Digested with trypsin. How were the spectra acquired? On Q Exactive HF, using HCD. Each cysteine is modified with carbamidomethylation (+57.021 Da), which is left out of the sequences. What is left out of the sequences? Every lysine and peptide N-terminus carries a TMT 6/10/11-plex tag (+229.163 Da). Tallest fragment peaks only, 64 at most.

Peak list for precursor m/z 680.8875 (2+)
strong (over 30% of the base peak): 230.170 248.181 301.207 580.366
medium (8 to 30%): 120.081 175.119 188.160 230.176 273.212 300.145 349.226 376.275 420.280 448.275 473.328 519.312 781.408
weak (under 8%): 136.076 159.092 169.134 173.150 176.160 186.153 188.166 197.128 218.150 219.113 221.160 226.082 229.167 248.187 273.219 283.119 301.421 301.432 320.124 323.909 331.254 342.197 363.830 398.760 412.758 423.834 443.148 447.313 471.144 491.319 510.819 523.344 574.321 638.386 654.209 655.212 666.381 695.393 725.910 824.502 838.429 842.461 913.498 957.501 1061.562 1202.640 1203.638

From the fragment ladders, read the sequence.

Precursor m/z 680.8875, charge 2+, neutral mass 1359.760 Da.

y ladder, read from the C-terminal end, beginning with water plus a proton (19.018):
y1 376.275: +357.257 = K(+229.16)
y2 523.344: +147.069 = F
y3 580.366: +57.022 = G
y4 695.393: +115.027 = D
y5 842.461: +147.068 = F
y6 913.498: +71.037 = A
Taking the last y ion from MH+ leaves 447.27 = perhaps A + F, after taking off the terminal +229.16 (order unknown)

b ions read from the N-terminal end; the starting point is a proton (1.007):
b1 301.207: +300.200 = A with the terminal +229.16
b2 448.275: +147.068 = F
b3 519.312: +71.037 = A
b4 666.381: +147.069 = F
b5 781.408: +115.027 = D
b6 838.429: +57.021 = G
Between the last b ion and the whole peptide (MH+ - H2O): 504.33 = perhaps F + K(+229.16) (order unknown)

Peptide: AFAFDGFK | calculated mass: 1359.759 Da.

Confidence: 99%
Labelled peaks:
y1+	376.275
y2+	523.344
y3+	580.366
y4+	695.393
y5+	842.461
y6+	913.498
b1+	301.207
b2+	448.275
b3+	519.312
b4+	666.381
b5+	781.408
b6+	838.429
a1+	273.212
a2+	420.280
a3+	491.319
a4+	638.386
internal FA	219.113
internal FDG	320.124
imm. F	120.081
tag ion	230.170